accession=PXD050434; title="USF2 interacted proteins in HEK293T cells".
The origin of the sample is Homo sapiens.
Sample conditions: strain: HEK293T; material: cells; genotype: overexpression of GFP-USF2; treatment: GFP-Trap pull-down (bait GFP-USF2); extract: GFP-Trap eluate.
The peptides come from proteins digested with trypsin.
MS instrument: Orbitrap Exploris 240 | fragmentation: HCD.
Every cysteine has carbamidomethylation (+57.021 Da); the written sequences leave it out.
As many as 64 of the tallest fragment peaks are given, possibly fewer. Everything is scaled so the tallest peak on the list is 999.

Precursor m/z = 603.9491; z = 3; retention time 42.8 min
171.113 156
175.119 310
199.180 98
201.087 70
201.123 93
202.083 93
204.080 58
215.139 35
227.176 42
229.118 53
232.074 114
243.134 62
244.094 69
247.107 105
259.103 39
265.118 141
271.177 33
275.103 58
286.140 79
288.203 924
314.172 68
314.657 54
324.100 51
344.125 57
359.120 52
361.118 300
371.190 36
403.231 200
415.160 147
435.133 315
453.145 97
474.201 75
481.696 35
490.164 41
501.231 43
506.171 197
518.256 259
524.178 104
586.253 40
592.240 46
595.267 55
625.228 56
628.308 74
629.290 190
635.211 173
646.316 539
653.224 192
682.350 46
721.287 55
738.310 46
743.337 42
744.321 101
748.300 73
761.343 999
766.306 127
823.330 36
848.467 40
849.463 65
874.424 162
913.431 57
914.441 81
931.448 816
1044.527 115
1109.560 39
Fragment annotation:
| m/z | ion |
|---|---|
| 175.119 | y1 |
| 288.203 | y2 |
| 403.231 | y3 |
| 518.256 | y4 |
| 646.316 | y5 |
| 761.343 | y6 |
| 874.424 | y7 |
| 931.448 | y8 |
| 1044.527 | y9 |
| 453.145 | b3 |
| 524.178 | b4 |
| 653.224 | b5 |
| 766.306 | b6 |
| 271.177 | y2-NH3 |
| 501.231 | y4-NH3 |
| 628.308 | y5-H2O |
| 629.290 | y5-NH3 |
| 314.657 | y5-H2O 2+ |
| 743.337 | y6-H2O |
| 744.321 | y6-NH3 |
| 913.431 | y8-H2O |
| 275.103 | b2-H2O |
| 435.133 | b3-H2O |
| 506.171 | b4-H2O |
| 635.211 | b5-H2O |
| 748.300 | b6-H2O |
| 265.118 | a2 |
| 625.228 | a5 |
| 738.310 | a6 |
| 171.113 | LG internal |
| 199.180 | LL-CO internal |
| 201.087 | AE internal |
| 201.123 | LD-CO internal |
| 204.080 | CA-CO internal |
| 215.139 | EL-CO internal |
| 227.176 | LL internal |
| 229.118 | LD internal |
| 232.074 | CA internal |
| 243.134 | EL internal |
| 244.094 | DQ internal |
| 286.140 | GLD internal |
| 314.172 | AEL internal |
| 324.100 | YC internal |
| 359.120 | DQD internal |
| 361.118 | CAE internal |
| 474.201 | CAEL internal |
ID: EYCAELLGLDQDDLR
Confidence: 0.99
PTMs: only the fixed ones; Molecular formula: C76H120N20O29S; Monoisotopic mass: 1808.8251 Da; Share of listed intensity explained: 88%; Cleavages seen: 12 of 14; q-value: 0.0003; Source protein: Unconventional myosin-VI (MYO6, Q9UM54)